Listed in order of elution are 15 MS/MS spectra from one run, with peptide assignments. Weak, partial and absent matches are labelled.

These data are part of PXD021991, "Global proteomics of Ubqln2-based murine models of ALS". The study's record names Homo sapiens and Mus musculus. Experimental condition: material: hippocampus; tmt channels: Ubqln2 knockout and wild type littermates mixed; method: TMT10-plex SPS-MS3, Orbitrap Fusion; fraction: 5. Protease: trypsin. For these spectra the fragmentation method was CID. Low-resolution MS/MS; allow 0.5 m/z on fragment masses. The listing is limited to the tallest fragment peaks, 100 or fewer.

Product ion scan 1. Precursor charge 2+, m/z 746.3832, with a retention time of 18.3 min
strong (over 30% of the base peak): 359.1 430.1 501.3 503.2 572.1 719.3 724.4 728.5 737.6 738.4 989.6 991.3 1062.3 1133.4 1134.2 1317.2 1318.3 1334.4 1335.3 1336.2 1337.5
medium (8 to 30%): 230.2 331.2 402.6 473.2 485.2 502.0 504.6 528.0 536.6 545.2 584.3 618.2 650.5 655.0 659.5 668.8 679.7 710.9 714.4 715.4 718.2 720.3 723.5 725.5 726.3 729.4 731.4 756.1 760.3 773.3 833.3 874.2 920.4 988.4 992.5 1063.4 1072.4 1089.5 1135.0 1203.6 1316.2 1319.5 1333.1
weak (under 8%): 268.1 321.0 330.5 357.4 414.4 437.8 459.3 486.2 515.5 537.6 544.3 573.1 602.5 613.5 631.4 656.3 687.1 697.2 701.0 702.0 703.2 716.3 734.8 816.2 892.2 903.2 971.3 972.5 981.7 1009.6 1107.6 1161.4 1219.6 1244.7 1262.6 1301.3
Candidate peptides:
1. (tmt)-EAAASNTN(deam)TLNR [80%]
2. (tmt)-EAAASNTNTLN(deam)R [15%]
Too few site-determining ions to place the modification firmly.
Identified fragments (first sequence):
mz,ion
503.2,y4
618.2,y5
719.3,y6
833.3,y7
920.4,y8
991.3,y9
1062.3,y10
1133.4,y11
359.1,b1
430.1,b2
501.3,b3
572.1,b4
773.3,b6
874.2,b7
989.6,b8
1203.6,b10
485.2,y4-H2O
816.2,y7-NH3
903.2,y8-NH3
971.3,b8-H2O
1072.4,b9-H2O
331.2,a1
473.2,a3
544.3,a4
631.4,a5
737.6,precursor-H2O++
573.1,b4 isotope
720.3,y6 isotope
1063.4,y10 isotope
1134.2,y11 isotope

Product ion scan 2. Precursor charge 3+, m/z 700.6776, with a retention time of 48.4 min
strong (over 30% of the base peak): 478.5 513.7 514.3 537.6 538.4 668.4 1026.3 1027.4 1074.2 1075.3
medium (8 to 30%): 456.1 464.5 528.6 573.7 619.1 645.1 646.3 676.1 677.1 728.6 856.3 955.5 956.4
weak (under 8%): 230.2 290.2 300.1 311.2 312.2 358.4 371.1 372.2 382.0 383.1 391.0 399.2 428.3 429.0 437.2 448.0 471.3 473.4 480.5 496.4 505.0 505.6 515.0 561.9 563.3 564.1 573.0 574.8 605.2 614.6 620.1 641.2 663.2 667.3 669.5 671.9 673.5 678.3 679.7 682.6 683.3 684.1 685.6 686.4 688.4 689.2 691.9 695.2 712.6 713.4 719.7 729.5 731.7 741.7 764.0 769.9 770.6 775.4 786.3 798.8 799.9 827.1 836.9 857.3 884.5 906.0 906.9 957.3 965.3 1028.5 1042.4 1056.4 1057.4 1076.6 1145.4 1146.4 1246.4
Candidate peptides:
1. (tmt)-TDGAAPNVAPSDVGGGGGTN(deam)R [98%]
PTMs: a TMT 6/10/11-plex tag on the N-terminus and deamidation on N20 | Error: +1.3 ppm | Protein's organism: Mus musculus
Identified fragments:
mz,ion
391.0,y3
448.0,y4
619.1,y7
676.1,y8
1074.2,y12
537.6,y12++
1145.4,y13
573.7,y13++
679.7,y15++
728.6,y16++
645.1,b5
856.3,b7
955.5,b8
1026.3,b9
513.7,b9++
663.2,b12++
528.6,y12-H2O++
620.1,y7 isotope
677.1,y8 isotope
857.3,b7 isotope
1146.4,y13 isotope

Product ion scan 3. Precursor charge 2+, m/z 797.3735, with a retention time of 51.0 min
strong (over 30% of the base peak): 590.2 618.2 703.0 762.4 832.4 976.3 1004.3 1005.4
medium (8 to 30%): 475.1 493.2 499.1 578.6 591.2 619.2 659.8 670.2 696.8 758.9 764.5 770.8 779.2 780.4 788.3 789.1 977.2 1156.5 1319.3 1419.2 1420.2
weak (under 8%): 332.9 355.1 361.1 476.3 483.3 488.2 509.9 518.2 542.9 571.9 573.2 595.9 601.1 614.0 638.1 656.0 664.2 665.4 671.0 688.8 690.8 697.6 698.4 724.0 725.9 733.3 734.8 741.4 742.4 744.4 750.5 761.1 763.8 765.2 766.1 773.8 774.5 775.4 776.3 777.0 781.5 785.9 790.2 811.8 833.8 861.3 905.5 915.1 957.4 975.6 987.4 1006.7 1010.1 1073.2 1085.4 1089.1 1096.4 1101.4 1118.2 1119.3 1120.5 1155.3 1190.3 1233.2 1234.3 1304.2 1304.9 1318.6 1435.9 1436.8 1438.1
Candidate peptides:
1. (tmt)-MNN(deam)GDVDLTNDR [98%]
PTMs: a TMT 6/10/11-plex tag on the N-terminus and deamidation on N3 | Error: +1.3 ppm | Protein's organism: Mus musculus
Identified fragments:
mz,ion
618.2,y5
832.4,y7
1004.3,y9
1119.3,y10
361.1,b1
475.1,b2
590.2,b3
861.3,b6
976.3,b7
601.1,y5-NH3
987.4,y9-NH3
1101.4,y10-H2O
573.2,b3-NH3
788.3,precursor-H2O++
591.2,b3 isotope
977.2,b7 isotope
1005.4,y9 isotope

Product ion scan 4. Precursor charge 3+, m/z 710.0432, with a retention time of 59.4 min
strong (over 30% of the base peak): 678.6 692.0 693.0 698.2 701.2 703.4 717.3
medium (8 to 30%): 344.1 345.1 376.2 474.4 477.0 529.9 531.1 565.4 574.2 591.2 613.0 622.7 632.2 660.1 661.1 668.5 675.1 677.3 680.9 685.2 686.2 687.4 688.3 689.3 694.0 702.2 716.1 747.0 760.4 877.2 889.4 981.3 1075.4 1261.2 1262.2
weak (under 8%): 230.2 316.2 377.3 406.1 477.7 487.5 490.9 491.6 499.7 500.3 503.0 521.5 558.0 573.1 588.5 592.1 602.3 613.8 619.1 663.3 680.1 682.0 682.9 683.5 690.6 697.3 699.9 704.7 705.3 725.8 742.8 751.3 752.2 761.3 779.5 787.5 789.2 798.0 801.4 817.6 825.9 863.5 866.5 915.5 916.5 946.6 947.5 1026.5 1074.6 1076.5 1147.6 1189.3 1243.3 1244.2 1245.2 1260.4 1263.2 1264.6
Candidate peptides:
1. (tmt)-GLSTTGNSSLN(deam)STSNTK(tmt) [98%]
PTMs: a TMT 6/10/11-plex tag on the N-terminus, deamidation on N11 and a TMT 6/10/11-plex tag on K17 | Error: +0.8 ppm | Protein's organism: Mus musculus
Identified fragments:
mz,ion
376.2,y1
477.0,y2
678.6,y4
779.5,y5
866.5,y6
981.3,y7
692.0,y11++
689.3,b5
947.5,b8
474.4,b8++
1147.6,b10
632.2,b11++
675.1,b12++
877.2,b16++
565.4,b10-H2O++
622.7,b11-H2O++
760.4,b14-H2O++
574.2,b10++ or y3-NH3
591.2,y3 or y9++
377.3,y1 isotope

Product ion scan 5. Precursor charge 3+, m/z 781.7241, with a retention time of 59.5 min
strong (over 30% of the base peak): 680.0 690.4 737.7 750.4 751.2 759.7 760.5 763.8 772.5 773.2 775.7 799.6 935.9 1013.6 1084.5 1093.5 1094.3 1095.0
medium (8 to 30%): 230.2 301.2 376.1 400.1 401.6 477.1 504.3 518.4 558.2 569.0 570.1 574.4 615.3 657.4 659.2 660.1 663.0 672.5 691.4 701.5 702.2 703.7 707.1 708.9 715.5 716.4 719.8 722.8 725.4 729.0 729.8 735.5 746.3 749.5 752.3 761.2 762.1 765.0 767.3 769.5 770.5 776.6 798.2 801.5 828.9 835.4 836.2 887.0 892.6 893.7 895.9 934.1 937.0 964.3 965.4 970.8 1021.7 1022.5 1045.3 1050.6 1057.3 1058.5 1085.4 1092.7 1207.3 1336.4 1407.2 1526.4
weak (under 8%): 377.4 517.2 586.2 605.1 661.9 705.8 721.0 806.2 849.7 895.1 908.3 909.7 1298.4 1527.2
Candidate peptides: none found

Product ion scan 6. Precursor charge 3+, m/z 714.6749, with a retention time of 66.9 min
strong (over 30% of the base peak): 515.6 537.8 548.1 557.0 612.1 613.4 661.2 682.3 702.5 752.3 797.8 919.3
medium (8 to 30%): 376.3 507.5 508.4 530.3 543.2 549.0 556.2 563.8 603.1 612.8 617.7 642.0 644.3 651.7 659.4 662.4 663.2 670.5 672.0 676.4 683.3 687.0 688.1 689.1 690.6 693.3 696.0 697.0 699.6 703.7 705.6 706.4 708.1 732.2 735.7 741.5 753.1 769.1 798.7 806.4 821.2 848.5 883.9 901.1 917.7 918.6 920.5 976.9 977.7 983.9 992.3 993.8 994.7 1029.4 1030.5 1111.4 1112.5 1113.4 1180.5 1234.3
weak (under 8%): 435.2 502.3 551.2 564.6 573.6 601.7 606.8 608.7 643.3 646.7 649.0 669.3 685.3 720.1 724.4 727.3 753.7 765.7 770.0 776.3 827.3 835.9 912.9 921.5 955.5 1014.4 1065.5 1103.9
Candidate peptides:
1. (tmt)-ENTDTEPSMSC(cam)IN(deam)GK(tmt) [95%]
PTMs: a TMT 6/10/11-plex tag on the N-terminus, carbamidomethylation on C11, deamidation on N13 and a TMT 6/10/11-plex tag on K15 | Error: +0.3 ppm | Protein's organism: Mus musculus
Identified fragments:
mz,ion
376.3,y1
548.1,y3
821.2,y5
563.8,y8++
612.1,y9++
727.3,y11++
919.3,b6
1234.3,b9
617.7,b9++
741.5,b11++
797.8,b12++
643.3,y4-H2O
644.3,y4-NH3
556.2,b3-H2O
608.7,b9-H2O++
661.2,y4 or b10++
549.0,y3 isotope
920.5,b6 isotope

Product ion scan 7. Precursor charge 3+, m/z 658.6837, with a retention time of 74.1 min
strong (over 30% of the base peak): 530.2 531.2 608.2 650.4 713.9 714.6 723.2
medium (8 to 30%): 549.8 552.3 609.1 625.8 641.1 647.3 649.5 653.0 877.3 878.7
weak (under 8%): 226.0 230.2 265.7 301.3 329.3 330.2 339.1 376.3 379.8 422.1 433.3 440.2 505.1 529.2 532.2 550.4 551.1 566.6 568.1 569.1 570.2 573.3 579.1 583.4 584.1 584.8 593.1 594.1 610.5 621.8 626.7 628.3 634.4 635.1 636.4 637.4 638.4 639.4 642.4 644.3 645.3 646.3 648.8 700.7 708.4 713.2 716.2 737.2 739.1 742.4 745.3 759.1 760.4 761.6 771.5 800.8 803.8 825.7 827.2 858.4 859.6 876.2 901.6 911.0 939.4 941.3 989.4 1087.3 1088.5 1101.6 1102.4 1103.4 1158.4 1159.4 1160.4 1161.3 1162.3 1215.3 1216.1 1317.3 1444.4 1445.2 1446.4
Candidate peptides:
1. (tmt)-MADSGGQPQLTQ(deam)PGK(tmt) [95%]
PTMs: a TMT 6/10/11-plex tag on the N-terminus, deamidation on Q12 and a TMT 6/10/11-plex tag on K15 | Error: -0.1 ppm
Identified fragments:
mz,ion
376.3,y1
433.3,y2
530.2,y3
760.4,y5
549.8,y8++
876.2,b7
608.2,b10++
723.2,b12++
641.1,y4-H2O
529.2,b3-H2O
649.5,b11-H2O++
713.9,b12-H2O++
531.2,y3 isotope
761.6,y5 isotope

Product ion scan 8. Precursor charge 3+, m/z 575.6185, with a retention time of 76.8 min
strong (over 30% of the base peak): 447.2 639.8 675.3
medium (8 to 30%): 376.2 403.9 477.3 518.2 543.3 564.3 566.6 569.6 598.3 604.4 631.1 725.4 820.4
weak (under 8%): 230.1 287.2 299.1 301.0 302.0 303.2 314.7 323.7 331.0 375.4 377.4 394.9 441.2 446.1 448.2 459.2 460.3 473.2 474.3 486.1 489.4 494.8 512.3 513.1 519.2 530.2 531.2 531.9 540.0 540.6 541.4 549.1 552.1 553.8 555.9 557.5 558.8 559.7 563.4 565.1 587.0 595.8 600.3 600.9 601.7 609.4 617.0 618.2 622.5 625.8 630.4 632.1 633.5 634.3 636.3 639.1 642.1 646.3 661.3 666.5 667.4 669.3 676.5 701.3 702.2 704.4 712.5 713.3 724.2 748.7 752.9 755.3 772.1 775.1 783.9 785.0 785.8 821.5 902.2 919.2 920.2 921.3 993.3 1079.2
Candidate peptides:
1. NWSAAGNAFC(cam)QAAK(tmt) [99%]
PTMs: carbamidomethylation on C10 and a TMT 6/10/11-plex tag on K14 | Error: +1.9 ppm
Identified fragments:
mz,ion
376.2,y1
447.2,y2
518.2,y3
646.3,y4
403.9,y5++
477.3,y6++
598.3,y9++
669.3,y11++
301.0,b2
530.2,b5
701.3,b7
772.1,b8
604.4,b11++
639.8,b12++
675.3,b13++
631.1,b12-H2O++ or b12-NH3++
377.4,y1 isotope
448.2,y2 isotope
519.2,y3 isotope

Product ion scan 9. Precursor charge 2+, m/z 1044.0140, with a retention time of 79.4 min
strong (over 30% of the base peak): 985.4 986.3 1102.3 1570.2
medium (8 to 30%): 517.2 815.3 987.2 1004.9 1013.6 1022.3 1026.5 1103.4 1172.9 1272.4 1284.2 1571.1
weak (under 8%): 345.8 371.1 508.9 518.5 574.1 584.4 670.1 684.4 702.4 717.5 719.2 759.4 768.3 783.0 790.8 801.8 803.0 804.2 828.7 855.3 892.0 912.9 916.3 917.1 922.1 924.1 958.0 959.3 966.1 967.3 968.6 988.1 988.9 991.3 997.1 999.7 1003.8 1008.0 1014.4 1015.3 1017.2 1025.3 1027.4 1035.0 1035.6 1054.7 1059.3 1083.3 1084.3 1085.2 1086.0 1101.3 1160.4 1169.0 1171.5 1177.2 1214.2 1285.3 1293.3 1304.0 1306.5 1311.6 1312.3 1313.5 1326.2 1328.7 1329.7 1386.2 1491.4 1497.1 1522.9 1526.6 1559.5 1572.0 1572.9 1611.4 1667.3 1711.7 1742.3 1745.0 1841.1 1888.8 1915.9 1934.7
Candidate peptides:
1. (tmt)-DGDGQTLAN(deam)GLGPVGESNR [99%]
PTMs: a TMT 6/10/11-plex tag on the N-terminus and deamidation on N9 | Error: +0.2 ppm | Protein's organism: Mus musculus
Identified fragments:
mz,ion
815.3,y8
985.4,y10
1171.5,y12
517.2,b3
574.1,b4
916.3,b7
1102.3,b9
1272.4,b11
1329.7,b12
1711.7,b16
1083.3,y11-NH3
684.4,b5-H2O
1084.3,b9-H2O
1311.6,b12-H2O
959.3,a8
986.3,y10 isotope
1103.4,b9 isotope

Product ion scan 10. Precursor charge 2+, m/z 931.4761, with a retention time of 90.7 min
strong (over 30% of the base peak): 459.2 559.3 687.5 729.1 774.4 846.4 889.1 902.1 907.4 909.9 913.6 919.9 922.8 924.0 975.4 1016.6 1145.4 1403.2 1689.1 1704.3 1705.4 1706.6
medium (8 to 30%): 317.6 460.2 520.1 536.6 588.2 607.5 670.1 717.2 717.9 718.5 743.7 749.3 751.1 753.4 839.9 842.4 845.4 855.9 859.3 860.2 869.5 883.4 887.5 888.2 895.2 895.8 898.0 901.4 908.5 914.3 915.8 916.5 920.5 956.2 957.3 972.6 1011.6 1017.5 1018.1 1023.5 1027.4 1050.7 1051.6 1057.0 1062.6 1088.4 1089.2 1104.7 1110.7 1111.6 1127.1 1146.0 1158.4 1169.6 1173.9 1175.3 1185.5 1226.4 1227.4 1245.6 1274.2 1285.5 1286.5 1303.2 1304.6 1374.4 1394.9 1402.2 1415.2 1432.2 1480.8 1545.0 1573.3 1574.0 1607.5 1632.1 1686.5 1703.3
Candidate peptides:
1. (tmt)-SIEQSIEQ(deam)EEGLNR [90%]
PTMs: a TMT 6/10/11-plex tag on the N-terminus and deamidation on Q8 | Error: +5.8 ppm
Identified fragments:
mz,ion
459.2,y4
588.2,y5
846.4,y7
975.4,y8
1088.4,y9
559.3,b3
687.5,b4
774.4,b5
887.5,b6
1016.6,b7
869.5,b6-H2O
922.8,precursor-H2O++
460.2,y4 isotope
1017.5,b7 isotope

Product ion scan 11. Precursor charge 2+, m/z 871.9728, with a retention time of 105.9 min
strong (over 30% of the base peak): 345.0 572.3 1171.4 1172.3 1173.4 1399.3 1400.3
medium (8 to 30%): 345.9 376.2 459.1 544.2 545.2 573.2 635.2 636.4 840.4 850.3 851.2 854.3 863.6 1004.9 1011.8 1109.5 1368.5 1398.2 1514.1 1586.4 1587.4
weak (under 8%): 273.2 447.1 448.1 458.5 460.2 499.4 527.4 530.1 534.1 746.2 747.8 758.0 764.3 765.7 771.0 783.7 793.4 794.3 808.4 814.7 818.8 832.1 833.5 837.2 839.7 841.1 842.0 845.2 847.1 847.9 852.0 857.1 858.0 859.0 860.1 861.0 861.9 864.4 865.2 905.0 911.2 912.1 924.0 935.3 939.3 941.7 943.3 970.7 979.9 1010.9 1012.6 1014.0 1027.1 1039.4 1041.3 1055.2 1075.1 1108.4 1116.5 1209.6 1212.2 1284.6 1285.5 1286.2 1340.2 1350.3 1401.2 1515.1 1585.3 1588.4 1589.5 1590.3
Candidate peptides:
1. (tmt)-N(deam)NIPYFETSAK(tmt) [65%]
2. (tmt)-NN(deam)IPYFETSAK(tmt) [35%]
Too few site-determining ions to place the modification firmly.
Protein's organism: Homo sapiens
Identified fragments (first sequence):
mz,ion
376.2,y1
534.1,y3
635.2,y4
764.3,y5
1171.4,y8
1284.6,y9
345.0,b1
459.1,b2
572.3,b3
1108.4,b7
1209.6,b8
544.2,a3
460.2,b2 isotope

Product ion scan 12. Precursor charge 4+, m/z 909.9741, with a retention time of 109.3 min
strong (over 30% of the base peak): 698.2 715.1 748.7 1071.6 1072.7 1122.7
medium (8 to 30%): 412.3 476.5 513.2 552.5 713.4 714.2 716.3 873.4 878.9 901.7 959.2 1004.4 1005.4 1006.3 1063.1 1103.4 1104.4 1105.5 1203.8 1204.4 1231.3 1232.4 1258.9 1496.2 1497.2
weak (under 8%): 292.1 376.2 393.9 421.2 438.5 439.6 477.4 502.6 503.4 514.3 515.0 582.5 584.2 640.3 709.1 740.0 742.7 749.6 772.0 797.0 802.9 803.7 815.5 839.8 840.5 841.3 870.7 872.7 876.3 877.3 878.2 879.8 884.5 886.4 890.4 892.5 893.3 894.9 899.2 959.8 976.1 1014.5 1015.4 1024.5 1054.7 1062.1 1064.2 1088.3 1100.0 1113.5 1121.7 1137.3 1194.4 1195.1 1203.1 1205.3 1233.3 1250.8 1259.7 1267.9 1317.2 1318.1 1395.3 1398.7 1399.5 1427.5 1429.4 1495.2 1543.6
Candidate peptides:
1. (tmt)-ILQEYQVQYTPQGDSDDGK(tmt)GN(deam)QTVHK(tmt) [95%]
PTMs: a TMT 6/10/11-plex tag on the N-terminus, a TMT 6/10/11-plex tag on K19, deamidation on N21 and a TMT 6/10/11-plex tag on K26 | Error: -0.1 ppm | Protein's organism: Mus musculus
Identified fragments:
mz,ion
376.2,y1
513.2,y2
959.2,y14++
1071.6,y16++
715.1,y16+++
1203.8,y18++
1317.2,y20++
1004.4,b6
1103.4,b7
552.5,b7++
698.2,b9++
1398.7,b21++
713.4,y4 or b4
748.7,y17+++ or b10++
1258.9,y19-H2O++ or y19-NH3++

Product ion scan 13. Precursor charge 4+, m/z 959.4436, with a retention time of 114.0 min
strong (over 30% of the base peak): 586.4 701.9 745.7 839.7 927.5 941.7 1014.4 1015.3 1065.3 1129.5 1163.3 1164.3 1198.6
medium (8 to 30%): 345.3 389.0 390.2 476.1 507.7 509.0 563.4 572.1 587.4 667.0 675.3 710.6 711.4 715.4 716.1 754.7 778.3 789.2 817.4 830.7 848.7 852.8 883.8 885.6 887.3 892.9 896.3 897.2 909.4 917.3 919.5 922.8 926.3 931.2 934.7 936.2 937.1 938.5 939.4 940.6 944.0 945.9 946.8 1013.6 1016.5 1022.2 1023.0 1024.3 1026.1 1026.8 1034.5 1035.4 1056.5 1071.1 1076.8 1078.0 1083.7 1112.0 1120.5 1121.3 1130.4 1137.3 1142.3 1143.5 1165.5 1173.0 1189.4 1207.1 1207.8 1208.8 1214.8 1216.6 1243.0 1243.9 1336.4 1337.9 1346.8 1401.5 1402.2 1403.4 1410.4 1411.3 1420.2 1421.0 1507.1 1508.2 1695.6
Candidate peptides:
1. (tmt)-GGEELDGFEGEASSTSM(ox)ISGASSPYQPTTEPVSQR at M+1 [99%]
PTMs: a TMT 6/10/11-plex tag on the N-terminus and oxidation on M17 | Protein's organism: Mus musculus
Identified fragments:
mz,ion
586.4,y5
917.3,y8
1014.4,y9
1142.3,y10
701.9,y12++
896.3,y17++
1164.3,y22++
1243.0,y24++
887.3,b7
1034.5,b8
1163.3,b9
1695.6,b15
1065.3,b19++
1129.5,b21++
1173.0,b22++
1216.6,b23++
1198.6,y23-H2O++
715.4,b5 or y6
1120.5,y21++ or b21-H2O++
587.4,y5 isotope
1015.3,y9 isotope
1143.5,y10 isotope

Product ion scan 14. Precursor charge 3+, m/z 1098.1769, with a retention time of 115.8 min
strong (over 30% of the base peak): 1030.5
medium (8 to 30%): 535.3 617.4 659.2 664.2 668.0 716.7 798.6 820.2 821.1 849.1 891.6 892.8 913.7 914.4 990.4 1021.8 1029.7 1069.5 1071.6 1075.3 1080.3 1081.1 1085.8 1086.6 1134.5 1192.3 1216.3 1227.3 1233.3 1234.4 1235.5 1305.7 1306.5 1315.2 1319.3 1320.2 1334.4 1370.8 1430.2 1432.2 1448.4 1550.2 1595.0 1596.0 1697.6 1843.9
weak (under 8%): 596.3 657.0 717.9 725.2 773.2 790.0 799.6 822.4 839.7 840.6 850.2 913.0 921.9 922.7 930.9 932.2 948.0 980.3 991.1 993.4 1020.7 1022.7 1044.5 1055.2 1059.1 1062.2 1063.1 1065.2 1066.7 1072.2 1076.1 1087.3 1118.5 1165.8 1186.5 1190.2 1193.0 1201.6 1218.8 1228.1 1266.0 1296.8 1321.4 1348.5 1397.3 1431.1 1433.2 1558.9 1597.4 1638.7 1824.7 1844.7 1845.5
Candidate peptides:
1. (tmt)-ESPSSTEADGELYTFN(deam)TPSGTAGVETQMR [40%]
2. (tmt)-ESPSSTEADGELYTFNTPSGTAGVETQMR at M+1 [5%]
The extra dalton could be deamidation or an isotope peak.
Identified fragments (first sequence):
mz,ion
535.3,y4
664.2,y5
820.2,y7
1233.3,y12
617.4,y12++
1334.4,y13
725.2,y14++
798.6,y15++
1697.6,y16
930.9,y17++
1080.3,y20++
1190.2,b10
1319.3,b11
1030.5,b17++
1315.2,b24++
1430.2,b26++
1216.3,y12-NH3
849.1,y16++ or b14++
1320.2,b11 isotope

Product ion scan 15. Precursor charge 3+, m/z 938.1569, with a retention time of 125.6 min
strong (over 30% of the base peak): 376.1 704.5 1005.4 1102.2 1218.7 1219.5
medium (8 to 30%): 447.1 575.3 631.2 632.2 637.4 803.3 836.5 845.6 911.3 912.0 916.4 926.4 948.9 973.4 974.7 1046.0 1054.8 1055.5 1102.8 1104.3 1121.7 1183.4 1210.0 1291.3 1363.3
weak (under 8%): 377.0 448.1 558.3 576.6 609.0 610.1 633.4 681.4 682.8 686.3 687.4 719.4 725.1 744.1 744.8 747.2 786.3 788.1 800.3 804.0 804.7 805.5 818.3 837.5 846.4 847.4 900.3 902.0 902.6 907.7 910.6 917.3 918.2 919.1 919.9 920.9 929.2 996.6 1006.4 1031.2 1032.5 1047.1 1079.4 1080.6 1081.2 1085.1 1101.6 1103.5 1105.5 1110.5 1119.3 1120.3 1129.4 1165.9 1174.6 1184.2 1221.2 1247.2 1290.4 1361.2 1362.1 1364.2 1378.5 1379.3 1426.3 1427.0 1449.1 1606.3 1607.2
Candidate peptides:
1. (tmt)-Q(deam)TTAPATMSTAASGTTMGLVEQAK(tmt) [50%]
2. (tmt)-QTTAPATMSTAASGTTMGLVEQAK(tmt) at M+1 [35%]
Identified fragments (first sequence):
mz,ion
376.1,y1
447.1,y2
575.3,y3
704.5,y4
803.3,y5
916.4,y6
973.4,y7
1104.3,y8
632.2,b4
800.3,b6
1032.5,b8
1291.3,b11
948.9,b18++
1005.4,b19++
1054.8,b20++
1183.4,b22++
686.3,y4-H2O
786.3,y5-NH3
1102.2,b9-NH3
845.6,b16-H2O++
911.3,b17-H2O++
1046.0,b20-H2O++
1210.0,b23-H2O++
1218.7,b23++ or y23-H2O++
377.0,y1 isotope
448.1,y2 isotope
633.4,b4 isotope
917.3,y6 isotope
1105.5,y8 isotope